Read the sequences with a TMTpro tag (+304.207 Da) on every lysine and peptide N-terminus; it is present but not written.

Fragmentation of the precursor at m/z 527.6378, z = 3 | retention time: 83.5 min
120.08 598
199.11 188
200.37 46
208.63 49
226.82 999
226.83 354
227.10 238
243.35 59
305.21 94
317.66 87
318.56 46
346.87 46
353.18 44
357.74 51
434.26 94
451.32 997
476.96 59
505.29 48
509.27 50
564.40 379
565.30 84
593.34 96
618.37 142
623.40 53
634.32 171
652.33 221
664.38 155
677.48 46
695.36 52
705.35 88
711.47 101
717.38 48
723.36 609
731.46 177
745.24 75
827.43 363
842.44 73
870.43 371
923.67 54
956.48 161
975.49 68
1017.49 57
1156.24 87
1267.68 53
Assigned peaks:
- 120.08: imm(F)
- 305.21: intact tag
- 434.26: b1+
- 451.32: y1+
- 564.40: y2+
- 565.30: b2+
- 634.32: b3-H2O+
- 652.33: b3+
- 695.36: a4+
- 705.35: b4-H2O+
- 711.47: y3+
- 723.36: b4+
- 842.44: a5+
- 870.43: b5+
- 1017.49: b6+
Proposed peptide: EMSAFFIK (very high)
Formula: C62[13C]14H119N11[15N]4O18S | Mass error: -0.9 ppm | Explained intensity: 50% | Neutral mass: 1579.892 Da

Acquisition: Cleavage enzyme: trypsin. MS instrument: Orbitrap Fusion Lumos.